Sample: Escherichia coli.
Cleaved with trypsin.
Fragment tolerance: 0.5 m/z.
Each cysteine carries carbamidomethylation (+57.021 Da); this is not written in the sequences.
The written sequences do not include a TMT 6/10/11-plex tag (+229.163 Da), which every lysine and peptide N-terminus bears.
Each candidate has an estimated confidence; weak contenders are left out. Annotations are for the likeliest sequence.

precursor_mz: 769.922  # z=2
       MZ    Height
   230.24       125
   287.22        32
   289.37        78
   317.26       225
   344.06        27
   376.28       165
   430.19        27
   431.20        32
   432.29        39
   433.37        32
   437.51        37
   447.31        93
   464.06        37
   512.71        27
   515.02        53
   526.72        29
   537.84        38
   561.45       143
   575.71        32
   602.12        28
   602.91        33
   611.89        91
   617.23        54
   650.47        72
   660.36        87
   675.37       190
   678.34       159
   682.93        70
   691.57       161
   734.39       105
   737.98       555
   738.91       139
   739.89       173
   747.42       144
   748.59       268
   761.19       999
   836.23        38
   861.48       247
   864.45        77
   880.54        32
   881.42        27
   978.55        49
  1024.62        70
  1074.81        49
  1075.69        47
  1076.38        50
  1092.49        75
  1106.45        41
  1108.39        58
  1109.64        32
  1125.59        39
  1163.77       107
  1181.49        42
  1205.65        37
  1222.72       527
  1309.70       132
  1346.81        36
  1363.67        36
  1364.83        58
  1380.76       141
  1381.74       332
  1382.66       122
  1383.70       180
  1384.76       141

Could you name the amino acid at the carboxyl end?
K, lysine.

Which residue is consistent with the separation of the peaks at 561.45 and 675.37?
The spacing comes out at 113.92. That corresponds to asparagine (N), residue mass 114.04.

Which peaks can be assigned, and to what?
{"376.28": "y1 +K", "447.31": "y2 +A", "561.45": "y3 +N", "675.37": "y4 +N", "861.48": "y5 +W", "431.20": "y5++", "1024.62": "y6 +Y", "512.71": "y6++", "1125.59": "y7 +T", "1222.72": "y8 +P", "611.89": "y8++", "317.26": "b1 +S", "678.34": "b4 +PTY", "864.45": "b5 +W", "978.55": "b6 +N", "1092.49": "b7 +N", "1163.77": "b8 +A", "430.19": "y2-NH3", "1205.65": "y8-NH3", "660.36": "b4-H2O", "650.47": "a4", "761.19": "precursor-H2O++"}

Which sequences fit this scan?
SPTYWNNAK (0.99)

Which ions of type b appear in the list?
b1, b4, b5, b6, b7 and b8.

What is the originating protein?
Periplasmic oligopeptide-binding protein OppA (oppA, P23843), residues 233 to 241.